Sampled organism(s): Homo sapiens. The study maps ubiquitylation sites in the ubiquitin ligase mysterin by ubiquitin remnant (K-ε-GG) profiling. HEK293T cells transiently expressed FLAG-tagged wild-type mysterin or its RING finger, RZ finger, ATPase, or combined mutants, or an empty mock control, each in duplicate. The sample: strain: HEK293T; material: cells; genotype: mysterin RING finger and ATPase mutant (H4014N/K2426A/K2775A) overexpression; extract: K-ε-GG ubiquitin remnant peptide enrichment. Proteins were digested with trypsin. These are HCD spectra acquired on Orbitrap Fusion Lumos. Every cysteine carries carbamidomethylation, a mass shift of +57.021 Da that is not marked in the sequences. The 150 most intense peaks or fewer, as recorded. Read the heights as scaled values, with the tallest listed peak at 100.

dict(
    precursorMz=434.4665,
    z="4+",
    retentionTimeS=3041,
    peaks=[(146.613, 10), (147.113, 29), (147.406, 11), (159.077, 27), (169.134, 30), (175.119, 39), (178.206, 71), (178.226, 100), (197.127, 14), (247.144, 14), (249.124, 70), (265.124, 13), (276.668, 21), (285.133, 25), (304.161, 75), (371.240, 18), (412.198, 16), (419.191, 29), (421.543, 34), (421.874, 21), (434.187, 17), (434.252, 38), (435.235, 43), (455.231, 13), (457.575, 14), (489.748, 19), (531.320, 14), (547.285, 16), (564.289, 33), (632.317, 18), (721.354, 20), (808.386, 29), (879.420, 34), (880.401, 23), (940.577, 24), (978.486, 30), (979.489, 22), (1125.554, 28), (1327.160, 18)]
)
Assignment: FEPVHFVASSSKDER, 0.99
Formula: C77H115N21O25 | Calculated mass: 1733.8373 Da | Precursor error: -0.2 ppm | Share of listed intensity explained: 49% | Cleavages seen: 10 of 14 | Protein's organism: Homo sapiens | Measured neutral mass: 1733.837 Da
Ions assigned: 159.077 = int AS | 175.119 = y1 | 247.144 = int FV | 249.124 = a2 | 285.133 = int HF | 304.161 = y2 | 419.191 = y3 | 421.543 = y11^3 | 421.874 = y11^3 iso1 | 455.231 = b4-18 | 489.748 = y9^2 | 547.285 = y4 | 721.354 = y6 | 808.386 = y7 | 879.420 = y8 | 978.486 = y9 | 979.489 = y9 iso1 | 1125.554 = y10